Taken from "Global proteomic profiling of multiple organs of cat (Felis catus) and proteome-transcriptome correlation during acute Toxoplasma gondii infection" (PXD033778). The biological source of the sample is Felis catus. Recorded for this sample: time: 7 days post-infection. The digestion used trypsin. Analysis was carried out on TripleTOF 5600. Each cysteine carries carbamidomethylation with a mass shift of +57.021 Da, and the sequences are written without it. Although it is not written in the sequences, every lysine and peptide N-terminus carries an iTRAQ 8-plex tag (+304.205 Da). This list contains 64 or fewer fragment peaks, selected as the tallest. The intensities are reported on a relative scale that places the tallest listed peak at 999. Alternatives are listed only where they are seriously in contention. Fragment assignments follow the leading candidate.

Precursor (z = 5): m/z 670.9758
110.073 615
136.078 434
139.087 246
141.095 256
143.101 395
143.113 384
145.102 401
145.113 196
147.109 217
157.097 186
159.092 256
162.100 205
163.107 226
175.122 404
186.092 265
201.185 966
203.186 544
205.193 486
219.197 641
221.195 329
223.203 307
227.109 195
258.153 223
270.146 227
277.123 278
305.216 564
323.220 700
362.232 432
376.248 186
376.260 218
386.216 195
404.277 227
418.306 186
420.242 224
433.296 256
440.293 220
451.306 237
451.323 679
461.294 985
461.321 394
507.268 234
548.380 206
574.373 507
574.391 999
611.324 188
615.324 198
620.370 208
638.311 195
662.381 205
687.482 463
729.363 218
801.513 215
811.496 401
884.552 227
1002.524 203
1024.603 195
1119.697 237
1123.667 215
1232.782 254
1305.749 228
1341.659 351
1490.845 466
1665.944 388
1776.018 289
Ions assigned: 175.12 (y1), 386.22 (y3), 461.29 (b3 2+), 615.32 (y5), 729.36 (y6), 1024.60 (b14-H2O 2+), 1119.70 (b5), 1232.78 (b6), 1665.94 (b10)
Peptide: KPSPTLFGNDITSVLITTQNQTPNR
Probability: 0.90
Formula: C133[13C]14H244N40[15N]2O46 | Calculated monoisotopic mass: 3349.8455 Da | Intensity explained: 14% | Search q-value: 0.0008 | Species: Felis catus